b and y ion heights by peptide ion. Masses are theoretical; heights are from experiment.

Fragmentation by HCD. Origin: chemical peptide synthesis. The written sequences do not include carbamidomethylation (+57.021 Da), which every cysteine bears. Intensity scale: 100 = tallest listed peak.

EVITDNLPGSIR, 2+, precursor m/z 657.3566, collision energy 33
(175.119,7%) y1
(229.118,47%) b2
(288.203,3%) y2
(342.202,5%) b3
(375.235,2%) y3
(432.257,6%) y4
(443.250,2%) b4
(486.759,1%) y9(2+)
(529.309,100%) y5
(543.301,1%) y10(2+)
(642.393,13%) y6
(672.320,2%) b6
(756.436,30%) y7
(785.404,2%) b7
(871.463,32%) y8
(939.478,1%) b9
(972.511,65%) y9
(1085.595,25%) y10
(1184.663,1%) y11

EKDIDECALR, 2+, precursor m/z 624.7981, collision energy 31
(175.119,29%) y1
(258.145,15%) b2
(373.172,16%) b3
(519.271,22%) y4
(560.277,38%) y9(2+)
(648.313,38%) y5
(763.340,76%) y6
(876.424,32%) y7
(991.451,100%) y8

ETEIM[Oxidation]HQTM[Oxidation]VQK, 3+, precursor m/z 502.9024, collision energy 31
(147.113,20%) y1
(231.098,8%) b2
(275.171,9%) y2
(311.665,1%) y5(2+)
(374.240,9%) y3
(375.694,1%) y6(2+)
(444.224,39%) y7(2+)
(517.742,100%) y8(2+)
(521.275,9%) y4
(574.284,62%) y9(2+)
(622.323,15%) y5
(638.805,37%) y10(2+)
(689.329,11%) y11(2+)
(750.381,16%) y6
(887.440,17%) y7
(1034.476,1%) y8

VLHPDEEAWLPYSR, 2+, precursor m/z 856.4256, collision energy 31
(175.119,7%) y1
(213.160,2%) b2
(350.219,95%) b3
(522.267,20%) y4
(562.298,1%) b5
(575.780,1%) y9(2+)
(635.351,6%) y5
(681.820,5%) y11(2+)
(691.341,1%) b6
(750.349,44%) y12(2+)
(806.891,3%) y13(2+)
(820.384,2%) b7
(821.430,7%) y6
(891.421,2%) b8
(892.468,9%) y7
(1021.510,5%) y8
(1150.553,12%) y9
(1190.584,5%) b10
(1265.580,6%) y10
(1362.632,100%) y11

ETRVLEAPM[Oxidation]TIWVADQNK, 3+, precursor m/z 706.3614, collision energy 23
(147.113,3%) y1
(261.156,4%) y2
(387.199,1%) b3
(389.214,4%) y3
(400.219,1%) b7(2+)
(430.717,12%) y7(2+)
(448.745,6%) b8(2+)
(486.267,1%) b4
(487.259,4%) y8(2+)
(504.241,12%) y4
(522.263,10%) b9(2+)
(572.787,26%) b10(2+)
(575.278,35%) y5
(599.351,5%) b5
(629.329,18%) b11(2+)
(659.827,38%) y11(2+)
(674.347,41%) y6
(695.345,6%) y12(2+)
(722.369,24%) b12(2+)
(728.394,15%) b6
(771.903,12%) b13(2+)
(799.431,52%) b7
(807.421,4%) b14(2+)
(860.426,100%) y7
(864.935,1%) b15(2+)
(928.964,1%) b16(2+)
(973.510,9%) y8
(1043.519,4%) b9
(1074.558,11%) y9
(1144.567,10%) b10
(1221.593,1%) y10
(1257.651,13%) b11
(1443.730,1%) b12

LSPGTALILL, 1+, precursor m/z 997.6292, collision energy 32
(245.186,11%) y2
(527.282,62%) b6
(640.366,100%) b7
(753.451,53%) b8
(797.513,45%) y8
(866.535,9%) b9

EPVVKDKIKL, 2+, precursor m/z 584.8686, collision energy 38
(132.102,32%) y1
(227.103,19%) b2
(260.197,100%) y2
(326.171,12%) b3
(372.753,5%) y6(2+)
(373.281,8%) y3
(422.287,7%) y7(2+)
(501.376,21%) y4
(519.321,9%) b9(2+)
(520.347,8%) y9(2+)
(616.403,31%) y5
(744.498,41%) y6
(843.566,29%) y7
(942.635,11%) y8

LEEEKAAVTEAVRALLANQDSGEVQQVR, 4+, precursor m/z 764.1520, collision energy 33
(175.119,38%) y1
(243.134,32%) b2
(265.656,3%) y4(2+)
(274.187,24%) y2
(315.190,10%) y5(2+)
(372.177,12%) b3
(402.246,45%) y3
(451.738,4%) y8(2+)
(486.256,3%) b9(2+)
(499.935,5%) b14(3+)
(501.219,13%) b4
(509.252,2%) y9(2+)
(530.305,100%) y4
(537.630,3%) b15(3+)
(550.777,4%) b10(2+)
(573.281,2%) y10(2+)
(575.324,2%) b16(3+)
(586.296,3%) b11(2+)
(629.373,85%) y5
(679.704,8%) b19(3+)
(700.351,18%) b6
(713.880,16%) b13(2+)
(749.399,30%) b14(2+)
(758.416,27%) y6
(771.388,18%) b7
(805.941,67%) b15(2+)
(815.437,78%) y7
(862.483,63%) b16(2+)
(870.457,15%) b8
(898.002,54%) b17(2+)
(902.469,80%) y8
(955.023,32%) b18(2+)
(971.504,4%) b9
(1017.496,48%) y9
(1019.052,4%) b19(2+)
(1076.566,8%) b20(2+)
(1100.547,4%) b10
(1145.555,5%) y10
(1213.114,7%) b23(2+)

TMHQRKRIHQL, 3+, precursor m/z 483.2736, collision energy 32
(132.102,7%) y1
(233.095,8%) b2
(370.154,6%) b3
(397.219,17%) y3
(539.833,19%) y8(2+)
(594.830,75%) b9(2+)
(608.363,100%) y9(2+)
(658.859,16%) b10(2+)
(673.883,30%) y10(2+)

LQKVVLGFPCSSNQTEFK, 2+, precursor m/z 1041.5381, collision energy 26
(242.150,18%) b2
(294.181,5%) y2
(370.245,12%) b3
(469.313,31%) b4
(568.382,31%) b5
(681.466,25%) b6
(738.487,11%) b7
(885.556,49%) b8
(920.967,31%) y16(2+)
(968.485,5%) b17(2+)
(1197.521,100%) y10
(1344.589,23%) y11
(1401.610,80%) y12
(1514.694,36%) y13
(1613.763,31%) y14
(1712.831,17%) y15

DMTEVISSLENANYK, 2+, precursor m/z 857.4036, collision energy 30
(147.113,9%) y1
(247.075,21%) b2
(310.176,8%) y2
(348.122,16%) b3
(424.219,16%) y3
(477.165,39%) b4
(495.256,13%) y4
(609.299,19%) y5
(689.317,6%) b6
(738.342,25%) y6
(776.349,2%) b7
(851.426,19%) y7
(938.458,38%) y8
(1025.490,100%) y9
(1138.574,78%) y10
(1237.642,29%) y11
(1366.685,10%) y12
(1467.733,2%) y13

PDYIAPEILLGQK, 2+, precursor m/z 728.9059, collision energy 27
(147.113,9%) y1
(213.087,31%) b2
(332.193,8%) y3
(376.150,66%) b3
(445.277,3%) y4
(489.234,24%) b4
(558.361,5%) y5
(560.271,25%) b5
(671.445,4%) y6
(897.540,100%) y8
(968.578,69%) y9
(1081.662,18%) y10
(1244.725,14%) y11
(1359.752,7%) y12

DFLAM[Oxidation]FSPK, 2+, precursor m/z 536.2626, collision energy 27
(147.113,3%) y1
(244.166,19%) y2
(263.103,93%) b2
(313.154,1%) y5(2+)
(331.198,12%) y3
(348.673,2%) y6(2+)
(376.187,18%) b3
(405.215,33%) y7(2+)
(447.224,5%) b4
(478.266,11%) y4
(478.749,4%) y8(2+)
(594.259,2%) b5
(625.301,27%) y5
(696.339,100%) y6
(741.328,1%) b6
(809.423,75%) y7
(828.360,1%) b7
(925.412,1%) b8
(956.491,1%) y8

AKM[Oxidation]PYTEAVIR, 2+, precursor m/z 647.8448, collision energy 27
(175.119,4%) y1
(200.139,36%) b2
(288.203,1%) y2
(347.175,23%) b3
(387.271,1%) y3
(458.309,4%) y4
(474.761,3%) y8(2+)
(548.279,29%) y9(2+)
(560.789,1%) b10(2+)
(587.351,4%) y5
(612.326,5%) y10(2+)
(688.399,6%) y6
(851.462,4%) y7
(948.515,100%) y8
(1007.487,1%) b9
(1095.550,19%) y9